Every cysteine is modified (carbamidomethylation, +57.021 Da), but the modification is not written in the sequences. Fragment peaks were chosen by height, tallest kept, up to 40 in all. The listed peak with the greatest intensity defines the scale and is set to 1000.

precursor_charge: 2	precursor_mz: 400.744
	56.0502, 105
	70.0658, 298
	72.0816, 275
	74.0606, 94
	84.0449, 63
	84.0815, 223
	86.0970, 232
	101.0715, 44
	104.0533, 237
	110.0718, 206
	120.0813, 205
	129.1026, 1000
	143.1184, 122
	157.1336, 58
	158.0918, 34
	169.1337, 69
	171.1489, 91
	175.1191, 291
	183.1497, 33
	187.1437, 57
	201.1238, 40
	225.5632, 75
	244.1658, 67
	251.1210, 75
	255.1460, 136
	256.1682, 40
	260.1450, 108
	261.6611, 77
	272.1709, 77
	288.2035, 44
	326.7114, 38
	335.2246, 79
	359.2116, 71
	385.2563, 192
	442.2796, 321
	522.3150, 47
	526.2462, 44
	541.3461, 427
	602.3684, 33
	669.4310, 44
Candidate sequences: {"MKVGIPR": "99%"}
Explained intensity: 53% | Cleavages seen: 6 of 6 | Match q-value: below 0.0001 | Stretches of unproven order: none
Fragment assignments: 175.12 -> y1, 272.17 -> y2, 385.26 -> y3, 442.28 -> y4, 541.35 -> y5, 335.22 -> y6^2, 260.15 -> b2, 359.21 -> b3, 158.09 -> y1-17, 255.15 -> y2-17, 326.71 -> y6-17^2, 70.07 -> imm. P, 72.08 -> imm. V, 84.08 -> imm. K-17, 86.10 -> imm. L/I, 104.05 -> imm. M

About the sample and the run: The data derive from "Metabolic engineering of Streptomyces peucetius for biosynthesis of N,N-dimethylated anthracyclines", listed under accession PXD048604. Sampled organism(s): Streptomyces peucetius subsp. caesius. Digest: trypsin. Run on Q Exactive HF, fragmented with HCD.